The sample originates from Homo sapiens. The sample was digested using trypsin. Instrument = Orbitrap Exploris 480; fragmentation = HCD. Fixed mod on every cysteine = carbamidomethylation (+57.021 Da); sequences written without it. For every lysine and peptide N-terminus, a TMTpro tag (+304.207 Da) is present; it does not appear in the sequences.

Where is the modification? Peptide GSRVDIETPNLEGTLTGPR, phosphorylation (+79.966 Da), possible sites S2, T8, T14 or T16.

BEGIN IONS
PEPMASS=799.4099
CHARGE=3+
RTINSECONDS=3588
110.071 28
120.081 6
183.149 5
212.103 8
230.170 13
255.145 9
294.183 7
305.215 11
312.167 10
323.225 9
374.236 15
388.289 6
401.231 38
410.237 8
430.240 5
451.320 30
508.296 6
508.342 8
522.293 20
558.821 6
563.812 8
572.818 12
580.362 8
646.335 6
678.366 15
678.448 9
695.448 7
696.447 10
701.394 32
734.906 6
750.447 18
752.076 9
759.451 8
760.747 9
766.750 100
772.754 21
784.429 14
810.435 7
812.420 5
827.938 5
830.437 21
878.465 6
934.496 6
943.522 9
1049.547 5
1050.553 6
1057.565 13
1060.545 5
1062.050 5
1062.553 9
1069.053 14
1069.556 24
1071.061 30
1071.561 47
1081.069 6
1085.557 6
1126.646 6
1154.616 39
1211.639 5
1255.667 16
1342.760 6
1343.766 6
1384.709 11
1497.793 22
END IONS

y12 at 1255.667, y13 at 1384.709 and y14 at 1497.793 can be explained by S2 but not by T8. The site that agrees with y7 at 701.394, y11 at 1154.616 and y14 at 1497.793 is S2 and not T14. The site that agrees with y7 at 701.394, y11 at 1154.616 and y14 at 1497.793 is S2 and not T16. Answer: S2 (GS[+79.9663]RVDIETPNLEGTLTGPR).

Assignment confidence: very high, 98%
Fragment ions:
- internal PN, 212.103
- y2-NH3, 255.145
- b3-H3PO4^2, 294.183
- cleaved tag, 305.215
- y3-NH3, 312.167
- b5-H3PO4^2, 401.231
- y4, 430.240
- b7-H3PO4^2, 522.293
- b8-H3PO4^2, 572.818
- b10-H3PO4^2, 678.366
- y7, 701.394
- b11-H3PO4^2, 734.906
- precursor-H3PO4^3, 766.750
- y8-H2O, 812.420
- b13-H3PO4^2, 827.938
- y8, 830.437
- b14-H3PO4^2, 878.465
- y17^2, 934.496
- y9, 943.522
- y10, 1057.565
- y11, 1154.616
- y12, 1255.667
- y13, 1384.709
- y14, 1497.793